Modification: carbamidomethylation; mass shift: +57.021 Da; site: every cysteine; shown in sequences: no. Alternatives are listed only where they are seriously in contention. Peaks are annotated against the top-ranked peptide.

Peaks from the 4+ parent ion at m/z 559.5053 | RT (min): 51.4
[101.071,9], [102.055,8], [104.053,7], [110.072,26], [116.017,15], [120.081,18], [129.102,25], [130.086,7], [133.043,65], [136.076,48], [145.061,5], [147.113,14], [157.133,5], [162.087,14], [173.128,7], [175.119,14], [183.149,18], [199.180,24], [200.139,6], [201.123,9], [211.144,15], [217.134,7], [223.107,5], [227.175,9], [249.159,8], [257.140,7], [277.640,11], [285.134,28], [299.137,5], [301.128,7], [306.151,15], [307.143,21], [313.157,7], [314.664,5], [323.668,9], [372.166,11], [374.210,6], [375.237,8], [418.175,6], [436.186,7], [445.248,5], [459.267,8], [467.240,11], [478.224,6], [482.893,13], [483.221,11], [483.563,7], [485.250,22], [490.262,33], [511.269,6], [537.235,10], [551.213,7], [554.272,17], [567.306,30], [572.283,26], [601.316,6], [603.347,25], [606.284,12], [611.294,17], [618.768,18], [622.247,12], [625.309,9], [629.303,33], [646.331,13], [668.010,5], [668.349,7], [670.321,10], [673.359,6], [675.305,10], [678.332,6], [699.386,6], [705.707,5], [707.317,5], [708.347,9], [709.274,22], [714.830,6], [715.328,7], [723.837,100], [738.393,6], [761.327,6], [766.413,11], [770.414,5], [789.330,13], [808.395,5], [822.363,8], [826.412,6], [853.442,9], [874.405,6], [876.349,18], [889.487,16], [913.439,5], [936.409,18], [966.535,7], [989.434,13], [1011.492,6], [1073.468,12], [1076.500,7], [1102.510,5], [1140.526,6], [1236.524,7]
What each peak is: 723.837: y12 2+; 133.043: imm(C(cam)); 136.076: imm(Y); 629.303: b6; 285.134: b2; 572.283: b5; 110.072: imm(H); 129.102: y1-H2O; 485.250: b4; 709.274: y6; 307.143: y2; 936.409: y8; 618.768: y10 2+; 120.081: imm(F); 183.149: int PL-CO; 554.272: b5-H2O; 611.294: b6-H2O; 211.144: int PL; 306.151: b6-H2O 2+; 147.113: y1; 482.893: y12 3+; 789.330: b7; 1073.468: y9; 622.247: y5; 277.640: b5-H2O 2+; 467.240: b4-H2O; 372.166: b3; 675.305: y11 2+; 537.235: y9 2+; 625.309: int PLYHN; 201.123: int SI; 822.363: y7; 102.055: imm(E); 257.140: a2; 551.213: y4; 130.086: y1-NH3; 173.128: int SI-CO; 301.128: int YH; 1236.524: y10; 715.328: y12-NH3 2+; 436.186: y3; 738.393: int PLYHNL; 511.269: int PLYH; 374.210: int PLY; 418.175: y3-H2O; 714.830: y12-H2O 2+; 145.061: int SG; 707.317: b12 2+
Possible sequences:
1. HFSISGCPLYHNLSADECK (prob. 0.99)
Mods: only the fixed ones
Calculated monoisotopic mass: 2233.9885 Da
Precursor mass error: +1.6 ppm
Share of listed intensity explained: 62%
Bonds covered: 17 of 18
From protein: Histone acetyltransferase KAT7 (KAT7, O95251)
Residues: 203-221
Organism: Homo sapiens
Order taken from the database: H1-F2

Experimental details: Sample: Homo sapiens. The sample: extract: K-GG peptide immunoprecipitation; dose: 10 mg protein input. Digestion enzyme: trypsin. Fragmentation was carried out by HCD.